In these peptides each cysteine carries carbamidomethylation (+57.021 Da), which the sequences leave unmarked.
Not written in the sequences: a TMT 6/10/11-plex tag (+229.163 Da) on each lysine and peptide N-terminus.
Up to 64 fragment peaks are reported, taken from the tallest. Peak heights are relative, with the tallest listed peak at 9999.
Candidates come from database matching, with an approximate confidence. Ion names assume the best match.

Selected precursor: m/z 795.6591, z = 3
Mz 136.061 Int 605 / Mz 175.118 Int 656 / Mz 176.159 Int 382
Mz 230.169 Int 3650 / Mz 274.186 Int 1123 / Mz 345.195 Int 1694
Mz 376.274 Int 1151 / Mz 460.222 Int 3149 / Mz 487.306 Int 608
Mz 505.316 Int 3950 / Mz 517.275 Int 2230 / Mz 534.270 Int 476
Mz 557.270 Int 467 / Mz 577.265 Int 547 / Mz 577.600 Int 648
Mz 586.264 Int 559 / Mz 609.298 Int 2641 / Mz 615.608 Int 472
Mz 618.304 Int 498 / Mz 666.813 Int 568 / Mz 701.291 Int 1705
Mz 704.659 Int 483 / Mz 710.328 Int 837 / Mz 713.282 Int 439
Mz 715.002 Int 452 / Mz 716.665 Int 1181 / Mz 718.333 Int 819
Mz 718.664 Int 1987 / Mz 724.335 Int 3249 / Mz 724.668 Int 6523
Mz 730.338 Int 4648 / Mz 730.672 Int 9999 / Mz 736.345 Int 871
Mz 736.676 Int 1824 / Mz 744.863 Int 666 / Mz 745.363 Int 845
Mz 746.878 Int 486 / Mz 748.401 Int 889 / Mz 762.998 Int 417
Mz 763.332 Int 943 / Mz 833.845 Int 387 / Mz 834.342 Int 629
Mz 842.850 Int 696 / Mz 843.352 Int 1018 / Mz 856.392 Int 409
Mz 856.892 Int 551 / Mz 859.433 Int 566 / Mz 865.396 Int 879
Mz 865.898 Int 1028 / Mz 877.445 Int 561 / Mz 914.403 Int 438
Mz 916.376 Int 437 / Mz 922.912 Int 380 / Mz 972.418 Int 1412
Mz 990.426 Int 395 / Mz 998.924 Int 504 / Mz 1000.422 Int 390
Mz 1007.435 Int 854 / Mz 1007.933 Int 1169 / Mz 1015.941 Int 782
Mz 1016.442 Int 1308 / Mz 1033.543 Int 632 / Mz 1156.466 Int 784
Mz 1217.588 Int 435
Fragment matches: [(230.169, "intact tag"), (345.195, "b1"), (376.274, "y1"), (460.222, "b2"), (487.306, "y2-18"), (505.316, "y2"), (517.275, "y6^2+"), (586.264, "b4-98"), (609.298, "y8-98^2+"), (666.813, "y9-98^2+"), (701.291, "b5-98"), (744.863, "y10-98^2+"), (745.363, "y10-98^2+ isotope"), (748.401, "y4"), (762.998, "precursor-98^3+"), (763.332, "precursor-98^3+ isotope"), (842.850, "y11-17^2+"), (843.352, "y11-17^2+ isotope"), (859.433, "y5-18"), (877.445, "y5"), (972.418, "b7-98"), (1033.543, "y6"), (1217.588, "y8-98")]
Candidate peptides:
#1 DDGS[Phospho]DRDS[Phospho]DREQDEK (confidence 99%)
Mods: phosphorylation on S4 and phosphorylation on S8 | Calculated monoisotopic mass: 2383.9572 Da | Matched intensity: 38% | Protein: Translocation protein SEC63 homolog (SEC63, Q9UGP8) | Taxon: Homo sapiens | Measured neutral mass: 2383.955 Da | Order not fixed by the main ion series: G3-D9, Q12-D13

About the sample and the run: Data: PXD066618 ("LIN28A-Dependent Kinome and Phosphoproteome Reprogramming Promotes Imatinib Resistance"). The biological material was derived from Homo sapiens. Sample details: material: cells; medium: IMDM with GlutaMAX and 10% fetal bovine serum; extract: pSer/pThr phosphopeptides (Ti4+-IMAC). The proteins had been digested by trypsin. The instrument in this experiment was Q Exactive Plus; ions were fragmented by HCD.